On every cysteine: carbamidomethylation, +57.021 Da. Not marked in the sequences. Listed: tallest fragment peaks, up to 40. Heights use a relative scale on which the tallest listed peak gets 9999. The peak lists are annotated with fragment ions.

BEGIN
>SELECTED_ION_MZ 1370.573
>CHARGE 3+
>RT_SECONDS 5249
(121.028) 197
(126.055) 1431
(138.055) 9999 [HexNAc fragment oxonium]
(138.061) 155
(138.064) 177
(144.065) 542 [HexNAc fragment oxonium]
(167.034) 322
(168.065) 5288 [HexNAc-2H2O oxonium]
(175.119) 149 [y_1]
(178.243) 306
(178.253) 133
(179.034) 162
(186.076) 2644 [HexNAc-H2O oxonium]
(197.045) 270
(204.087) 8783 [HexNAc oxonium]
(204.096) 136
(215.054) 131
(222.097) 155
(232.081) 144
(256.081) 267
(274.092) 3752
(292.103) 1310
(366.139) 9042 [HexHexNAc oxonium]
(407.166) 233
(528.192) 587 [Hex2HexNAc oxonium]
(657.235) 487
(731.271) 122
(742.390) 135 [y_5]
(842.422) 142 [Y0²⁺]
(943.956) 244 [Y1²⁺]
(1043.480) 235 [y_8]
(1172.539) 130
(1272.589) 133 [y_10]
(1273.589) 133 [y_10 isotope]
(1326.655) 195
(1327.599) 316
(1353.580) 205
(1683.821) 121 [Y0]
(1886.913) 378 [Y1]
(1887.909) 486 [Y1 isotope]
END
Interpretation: LANLTQGEDQYYLR with an N-glycan of about 2426 Da, composition not settled
Est. probability: 90%
Next best: nothing close
Neutral mass: 4108.697 Da

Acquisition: Species: Homo sapiens. Spatial proteomics of human lumbar intervertebral discs from a young and an aged cadaver, sampling 11 locations (outer and inner annulus fibrosus, nucleus pulposus and transition zone) across three disc levels to build a reference proteome and describe age-related changes. The sample: material: intervertebral disc; extract: 4M guanidine hydrochloride extract, tryptic peptides; fraction: high pH reversed-phase fraction 2. Protein digestion was performed with trypsin. Instrument: Orbitrap Fusion Lumos; fragmentation: HCD.